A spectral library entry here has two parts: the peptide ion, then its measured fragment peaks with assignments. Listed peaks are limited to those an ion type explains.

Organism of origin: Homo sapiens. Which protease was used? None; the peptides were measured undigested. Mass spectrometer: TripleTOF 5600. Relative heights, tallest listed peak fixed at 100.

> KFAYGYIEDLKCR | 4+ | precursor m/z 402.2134
BEGIN PEAKS
mz 136.08 relInt 59 ion y3+++
mz 278.12 relInt 44 ion y2
mz 329.20 relInt 23 ion b3-H2O
mz 347.19 relInt 21 ion y8+++
mz 347.20 relInt 31 ion b3
mz 373.19 relInt 33 ion y6-H2O++
mz 389.20 relInt 33 ion y3-NH3
mz 406.22 relInt 25 ion y3
mz 438.74 relInt 48 ion y7++
mz 519.31 relInt 77 ion y4
mz 567.29 relInt 19 ion b5
mz 634.33 relInt 22 ion y5
mz 730.37 relInt 39 ion b6
mz 763.38 relInt 63 ion y6
mz 876.46 relInt 100 ion y7
mz 1096.56 relInt 53 ion y9
END PEAKS
Confidence: very likely, 90%